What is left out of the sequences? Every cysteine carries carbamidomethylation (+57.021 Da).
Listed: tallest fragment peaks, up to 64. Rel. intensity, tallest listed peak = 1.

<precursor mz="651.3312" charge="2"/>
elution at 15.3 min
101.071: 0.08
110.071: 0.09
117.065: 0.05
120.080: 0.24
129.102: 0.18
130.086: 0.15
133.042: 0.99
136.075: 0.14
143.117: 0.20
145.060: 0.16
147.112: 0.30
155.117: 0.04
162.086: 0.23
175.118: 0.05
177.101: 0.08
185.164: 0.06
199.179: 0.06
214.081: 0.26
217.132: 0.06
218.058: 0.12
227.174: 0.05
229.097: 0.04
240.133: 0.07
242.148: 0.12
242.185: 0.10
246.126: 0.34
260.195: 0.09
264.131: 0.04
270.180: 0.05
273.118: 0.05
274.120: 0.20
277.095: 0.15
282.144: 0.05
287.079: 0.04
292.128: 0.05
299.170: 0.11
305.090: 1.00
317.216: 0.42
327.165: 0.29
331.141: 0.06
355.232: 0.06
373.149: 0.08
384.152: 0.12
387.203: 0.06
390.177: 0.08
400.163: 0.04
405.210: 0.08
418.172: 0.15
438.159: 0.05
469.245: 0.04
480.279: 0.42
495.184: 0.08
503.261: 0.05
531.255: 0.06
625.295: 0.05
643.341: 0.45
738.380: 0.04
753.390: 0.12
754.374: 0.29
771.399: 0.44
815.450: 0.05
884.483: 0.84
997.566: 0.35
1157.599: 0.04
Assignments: 147.11 = y1 +K, 260.20 = y2 +L, 317.22 = y3 +G, 480.28 = y4 +Y, 643.34 = y5 +Y, 771.40 = y6 +Q, 884.48 = y7 +L, 997.57 = y8 +L, 1157.60 = y9 +C, 145.06 = b2 +SG, 305.09 = b3 +C, 418.17 = b4 +L, 531.26 = b5 +L, 129.10 = y1-H2O, 130.09 = y1-NH3, 242.19 = y2-H2O, 754.37 = y6-NH3, 287.08 = b3-H2O, 400.16 = b4-H2O, 117.07 = a2, 277.10 = a3, 390.18 = a4, 503.26 = a5, 199.18 = internal LL-CO, 218.06 = internal GC, 227.17 = internal LL, 242.15 = internal LQ, 246.13 = internal CL-CO, 264.13 = internal QY-CO, 274.12 = internal CL, 292.13 = internal QY, 331.14 = internal GCL, 355.23 = internal LLQ, 384.15 = internal YYG, 387.20 = internal CLL, 405.21 = internal LQY, 101.07 = imm Q, 133.04 = imm C(cam), 136.08 = imm Y
Best hit: SGCLLQYYGLK
Conf.: 0.99
Competing matches: -
Elemental formula: C59H92N14O17S | Precursor mass error: -0.5 ppm | Share of listed intensity explained: 77% | Bond coverage: 9 of 10 | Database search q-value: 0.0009 | Protein's organism: Dictyostelium discoideum | Termini: one end was not made by the enzyme | Order not shown by the fragments: S1-G2

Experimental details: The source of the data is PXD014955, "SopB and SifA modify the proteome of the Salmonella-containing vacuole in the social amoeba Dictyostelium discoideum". Organisms in this study: Dictyostelium discoideum and Salmonella enterica subsp. enterica serovar Typhimurium str. 14028S. The peptides come from proteins digested with trypsin. How were the spectra acquired? On Q Exactive, using HCD.